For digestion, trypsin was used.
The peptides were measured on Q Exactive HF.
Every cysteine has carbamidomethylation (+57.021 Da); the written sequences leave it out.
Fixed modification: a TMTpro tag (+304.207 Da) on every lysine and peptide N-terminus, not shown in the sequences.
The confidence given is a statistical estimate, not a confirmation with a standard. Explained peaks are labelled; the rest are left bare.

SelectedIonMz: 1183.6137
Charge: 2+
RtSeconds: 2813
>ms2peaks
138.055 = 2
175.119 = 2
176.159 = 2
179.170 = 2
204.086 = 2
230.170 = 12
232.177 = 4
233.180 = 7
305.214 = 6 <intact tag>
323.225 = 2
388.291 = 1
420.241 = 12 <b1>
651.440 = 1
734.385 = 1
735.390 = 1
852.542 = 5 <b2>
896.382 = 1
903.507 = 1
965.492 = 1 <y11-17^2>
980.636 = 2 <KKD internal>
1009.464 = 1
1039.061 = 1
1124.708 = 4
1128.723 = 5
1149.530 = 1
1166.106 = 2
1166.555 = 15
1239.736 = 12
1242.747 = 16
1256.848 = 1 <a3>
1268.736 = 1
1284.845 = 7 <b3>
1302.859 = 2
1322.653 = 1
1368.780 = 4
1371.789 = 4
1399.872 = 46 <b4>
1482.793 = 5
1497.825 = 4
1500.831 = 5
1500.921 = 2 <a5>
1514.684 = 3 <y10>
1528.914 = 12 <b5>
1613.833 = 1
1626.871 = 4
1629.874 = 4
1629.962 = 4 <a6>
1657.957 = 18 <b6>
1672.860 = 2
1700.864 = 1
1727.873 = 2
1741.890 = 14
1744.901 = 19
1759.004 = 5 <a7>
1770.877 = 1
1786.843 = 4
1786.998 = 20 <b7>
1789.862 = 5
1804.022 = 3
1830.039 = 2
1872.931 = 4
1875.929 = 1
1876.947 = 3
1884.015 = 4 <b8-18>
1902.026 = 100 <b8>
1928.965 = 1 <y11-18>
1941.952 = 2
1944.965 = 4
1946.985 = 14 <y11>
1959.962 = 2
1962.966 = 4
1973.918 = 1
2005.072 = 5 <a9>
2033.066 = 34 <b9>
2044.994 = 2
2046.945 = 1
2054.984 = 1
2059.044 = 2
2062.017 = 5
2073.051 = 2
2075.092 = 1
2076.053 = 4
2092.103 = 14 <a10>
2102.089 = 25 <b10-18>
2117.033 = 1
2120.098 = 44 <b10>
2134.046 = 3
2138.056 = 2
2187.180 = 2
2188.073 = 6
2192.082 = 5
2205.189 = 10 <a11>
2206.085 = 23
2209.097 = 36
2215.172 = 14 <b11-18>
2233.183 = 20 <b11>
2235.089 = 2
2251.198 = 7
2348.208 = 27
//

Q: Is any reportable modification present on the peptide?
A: No modifications to list.

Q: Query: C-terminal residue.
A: The residue is aspartate (D).

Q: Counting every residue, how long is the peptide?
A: 12 residues long.

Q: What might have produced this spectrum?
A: {"DKKDEEEDMSLD": "99%"}

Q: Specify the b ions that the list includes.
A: b1, b2, b3, b4, b5, b6, b7, b8, b9, b10 and b11.

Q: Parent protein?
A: Proteasomal ubiquitin receptor ADRM1 (Adrm1, Q9JMB5), residues 396 to 407.

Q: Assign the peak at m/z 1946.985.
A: The peak at m/z 1946.985 is assigned to y11, which represents the last 11 residues (KKDEEEDMSLD), charge 1+.